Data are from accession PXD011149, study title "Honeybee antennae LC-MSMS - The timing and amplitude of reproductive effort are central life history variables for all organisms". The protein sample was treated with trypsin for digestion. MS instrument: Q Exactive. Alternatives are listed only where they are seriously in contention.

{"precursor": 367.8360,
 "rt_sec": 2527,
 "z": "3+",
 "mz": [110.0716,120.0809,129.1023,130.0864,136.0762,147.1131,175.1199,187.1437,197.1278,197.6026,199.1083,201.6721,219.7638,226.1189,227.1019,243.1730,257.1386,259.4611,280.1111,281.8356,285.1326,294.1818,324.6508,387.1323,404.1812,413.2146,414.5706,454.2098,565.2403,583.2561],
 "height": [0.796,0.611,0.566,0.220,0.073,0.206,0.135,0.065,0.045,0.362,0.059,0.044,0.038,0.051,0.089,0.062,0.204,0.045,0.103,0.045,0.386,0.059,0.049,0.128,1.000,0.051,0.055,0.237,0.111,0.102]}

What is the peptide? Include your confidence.
HFHPEC(+57.02)FK (prob. 0.99)

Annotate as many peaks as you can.
H immonium = 110.07, F immonium = 120.08, y(1)-H2O = 129.10, y(1)-NH3 = 130.09, y(1) = 147.11, int. PE-CO = 199.11, int. PE = 227.10, a(2) = 257.14, b(2) = 285.13, y(2) = 294.18, b(5)++ = 324.65, int. PEC(+57.02) = 387.13, b(3)-H2O = 404.18, y(3) = 454.21, y(4)-H2O = 565.24, y(4) = 583.26

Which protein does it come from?
Titin isoform X1 (LOC410204, A0A7M7MPJ3), residues 1834 to 1841.

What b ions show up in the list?
b2 and b5.